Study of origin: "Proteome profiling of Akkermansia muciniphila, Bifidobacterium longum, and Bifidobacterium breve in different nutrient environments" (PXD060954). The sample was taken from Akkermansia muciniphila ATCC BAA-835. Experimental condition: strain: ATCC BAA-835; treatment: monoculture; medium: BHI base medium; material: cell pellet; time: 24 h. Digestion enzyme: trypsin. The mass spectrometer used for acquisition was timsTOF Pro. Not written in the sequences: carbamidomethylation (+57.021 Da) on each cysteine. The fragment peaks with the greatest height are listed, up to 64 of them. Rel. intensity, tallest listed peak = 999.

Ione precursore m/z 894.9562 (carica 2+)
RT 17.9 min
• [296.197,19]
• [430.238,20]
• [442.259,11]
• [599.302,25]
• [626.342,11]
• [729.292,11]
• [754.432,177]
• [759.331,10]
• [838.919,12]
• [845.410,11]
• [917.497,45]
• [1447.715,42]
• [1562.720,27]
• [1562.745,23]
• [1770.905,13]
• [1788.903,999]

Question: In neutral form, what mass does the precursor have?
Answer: Applying (m/z − 1.00728) × 2 yields 1787.898 Da.

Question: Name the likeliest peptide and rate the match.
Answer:
1. LLDGAECLYPARPWK [0.99]

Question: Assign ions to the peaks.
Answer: precursor+ 1788.903, y6+ 754.432, y7+ 917.497, y12+ 1447.715, b6+ 599.302, y13+ 1562.745, y3+ 430.238, b7+ 759.331